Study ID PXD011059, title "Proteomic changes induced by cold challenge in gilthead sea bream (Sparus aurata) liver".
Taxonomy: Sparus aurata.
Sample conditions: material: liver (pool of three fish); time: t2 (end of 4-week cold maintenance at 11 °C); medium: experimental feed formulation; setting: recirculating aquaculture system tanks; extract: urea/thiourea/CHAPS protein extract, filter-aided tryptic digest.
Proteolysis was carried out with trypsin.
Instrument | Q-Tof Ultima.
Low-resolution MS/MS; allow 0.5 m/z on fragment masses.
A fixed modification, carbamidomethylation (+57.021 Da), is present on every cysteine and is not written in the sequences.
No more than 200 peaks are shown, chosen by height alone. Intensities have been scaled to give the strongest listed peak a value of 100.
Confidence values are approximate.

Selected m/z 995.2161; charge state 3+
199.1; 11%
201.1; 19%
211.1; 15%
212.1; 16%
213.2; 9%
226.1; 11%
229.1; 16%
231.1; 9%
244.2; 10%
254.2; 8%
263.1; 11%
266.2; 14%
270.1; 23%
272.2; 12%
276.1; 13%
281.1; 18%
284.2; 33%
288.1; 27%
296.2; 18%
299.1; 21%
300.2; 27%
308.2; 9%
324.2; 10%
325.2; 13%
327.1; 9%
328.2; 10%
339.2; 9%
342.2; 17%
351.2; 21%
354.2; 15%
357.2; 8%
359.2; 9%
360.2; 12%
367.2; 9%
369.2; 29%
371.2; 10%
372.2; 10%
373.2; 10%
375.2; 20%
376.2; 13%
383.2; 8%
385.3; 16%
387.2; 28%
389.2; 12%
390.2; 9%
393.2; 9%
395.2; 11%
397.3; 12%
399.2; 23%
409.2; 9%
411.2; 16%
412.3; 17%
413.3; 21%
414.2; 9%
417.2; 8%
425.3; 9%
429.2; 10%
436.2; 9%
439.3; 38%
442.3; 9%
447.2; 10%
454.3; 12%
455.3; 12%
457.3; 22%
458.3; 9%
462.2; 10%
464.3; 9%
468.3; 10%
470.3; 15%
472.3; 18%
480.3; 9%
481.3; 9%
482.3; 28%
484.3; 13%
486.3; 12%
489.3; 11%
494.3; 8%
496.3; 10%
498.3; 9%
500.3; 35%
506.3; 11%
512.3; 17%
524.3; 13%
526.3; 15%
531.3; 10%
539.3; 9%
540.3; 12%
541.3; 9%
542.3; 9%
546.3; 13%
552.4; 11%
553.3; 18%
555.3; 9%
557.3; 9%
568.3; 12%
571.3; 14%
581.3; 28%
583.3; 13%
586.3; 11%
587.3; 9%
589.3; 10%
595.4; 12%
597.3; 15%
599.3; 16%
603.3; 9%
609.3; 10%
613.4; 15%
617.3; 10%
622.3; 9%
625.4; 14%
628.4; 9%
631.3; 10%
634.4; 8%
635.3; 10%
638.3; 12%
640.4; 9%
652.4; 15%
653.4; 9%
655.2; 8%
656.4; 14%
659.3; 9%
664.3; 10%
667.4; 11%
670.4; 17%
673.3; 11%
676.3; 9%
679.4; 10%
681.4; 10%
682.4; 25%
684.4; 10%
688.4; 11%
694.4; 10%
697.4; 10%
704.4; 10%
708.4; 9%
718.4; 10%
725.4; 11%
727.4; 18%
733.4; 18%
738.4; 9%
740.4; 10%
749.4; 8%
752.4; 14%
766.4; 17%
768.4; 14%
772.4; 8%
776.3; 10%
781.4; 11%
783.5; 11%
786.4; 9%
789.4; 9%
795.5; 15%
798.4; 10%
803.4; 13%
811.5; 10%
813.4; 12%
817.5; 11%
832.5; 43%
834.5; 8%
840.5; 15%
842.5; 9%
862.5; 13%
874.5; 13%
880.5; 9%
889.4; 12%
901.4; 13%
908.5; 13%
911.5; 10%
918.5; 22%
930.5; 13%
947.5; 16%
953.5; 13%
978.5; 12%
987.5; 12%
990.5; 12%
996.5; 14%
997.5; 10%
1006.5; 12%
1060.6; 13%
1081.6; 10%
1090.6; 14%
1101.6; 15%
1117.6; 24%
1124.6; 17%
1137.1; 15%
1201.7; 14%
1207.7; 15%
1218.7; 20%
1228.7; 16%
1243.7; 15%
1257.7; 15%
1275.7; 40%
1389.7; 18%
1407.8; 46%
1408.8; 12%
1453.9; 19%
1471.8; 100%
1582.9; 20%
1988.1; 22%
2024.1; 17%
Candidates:
#1 ISLADLVAIVEIM[+15.9949]QPVGTGLDVFEGRPK [99%]
Elemental formula: C134H223N33O41S
Monoisotopic mass: 2982.6100 Da
Bonds covered: 17 of 27
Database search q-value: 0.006
Observed mass: 2982.626 Da
Interpreted peaks: 244.2: y2; 457.3: y4; 586.3: y5; 733.4: y6; 832.5: y7; 947.5: y8; 1060.6: y9; 1117.6: y10; 1218.7: y11; 1275.7: y12; 1471.8: y14; 201.1: b2; 385.3: b4; 500.3: b5; 613.4: b6; 783.5: b8; 1124.6: b11; 439.3: y4-H2O; 568.3: y5-H2O; 1201.7: y11-NH3; 1257.7: y12-H2O; 296.2: b3-H2O; 482.3: b5-H2O; 595.4: b6-H2O; 694.4: b7-H2O; 367.2: b4-H2O or y6++; 930.5: y17++ or y8-NH3; 458.3: y4 iso1